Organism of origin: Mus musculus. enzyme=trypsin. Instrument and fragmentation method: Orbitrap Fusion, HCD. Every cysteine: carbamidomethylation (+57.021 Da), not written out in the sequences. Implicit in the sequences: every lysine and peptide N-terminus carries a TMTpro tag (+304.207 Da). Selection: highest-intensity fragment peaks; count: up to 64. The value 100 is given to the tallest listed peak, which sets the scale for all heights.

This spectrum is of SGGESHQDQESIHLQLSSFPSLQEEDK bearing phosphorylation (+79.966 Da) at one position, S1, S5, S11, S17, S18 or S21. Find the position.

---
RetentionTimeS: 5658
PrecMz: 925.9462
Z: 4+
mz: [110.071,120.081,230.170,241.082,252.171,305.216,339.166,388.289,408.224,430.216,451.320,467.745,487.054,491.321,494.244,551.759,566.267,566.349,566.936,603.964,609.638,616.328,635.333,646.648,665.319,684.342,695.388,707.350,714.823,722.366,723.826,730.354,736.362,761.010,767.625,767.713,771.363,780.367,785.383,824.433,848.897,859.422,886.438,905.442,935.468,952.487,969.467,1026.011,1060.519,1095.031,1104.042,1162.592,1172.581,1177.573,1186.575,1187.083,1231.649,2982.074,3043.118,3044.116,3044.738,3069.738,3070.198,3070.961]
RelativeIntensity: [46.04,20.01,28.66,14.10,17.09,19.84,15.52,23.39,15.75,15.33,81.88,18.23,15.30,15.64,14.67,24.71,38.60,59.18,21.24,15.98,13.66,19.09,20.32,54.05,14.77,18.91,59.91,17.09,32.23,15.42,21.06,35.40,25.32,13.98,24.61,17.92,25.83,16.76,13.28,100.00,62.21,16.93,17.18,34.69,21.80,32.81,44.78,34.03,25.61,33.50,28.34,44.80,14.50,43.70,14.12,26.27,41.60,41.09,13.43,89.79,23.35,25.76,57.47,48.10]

Putting the modification on S21 matches y(8)++ at 665.319 and b(19)++ at 1186.575; putting it on S18 does not. It is S21, and not S17, that fits y(8)++ at 665.319 and b(19)++ at 1186.575. b(13)+++ at 566.267, b(15)+++ at 646.648 and b(13)++ at 848.897 can be matched with the modification on S21, but not with it on S11. Position of the modification: S21. Written out: SGGESHQDQESIHLQLSSFPS(+79.97)LQEEDK.

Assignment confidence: 98%
Fragment assignments:
mz,ion
824.43,y(4)
451.32,y(1)
848.90,b(13)++
695.39,y(3)
566.35,y(2)
646.65,b(15)+++
110.07,immonium H
969.47,b(15)++
1177.57,b(19)-H2O++
1231.65,y(8)-H3PO4
566.27,b(13)+++
905.44,b(14)++
1026.01,b(16)++
952.49,y(5)
714.82,b(11)-H2O++
1104.04,b(18)-H2O++
1187.08,b(19)++ iso1
771.36,b(12)-H2O++
1060.52,b(17)-H2O++
551.76,b(8)++
935.47,y(5)-NH3
723.83,b(11)++
635.33,b(4)
120.08,immonium F
305.22,tag ion
616.33,y(8)-H3PO4++
684.34,b(16)+++
467.75,y(5)-H2O++
859.42,b(6)
780.37,b(12)++
603.96,b(14)+++
722.37,b(5)
430.22,b(6)++
665.32,y(8)++
494.24,b(7)++
1186.58,b(19)++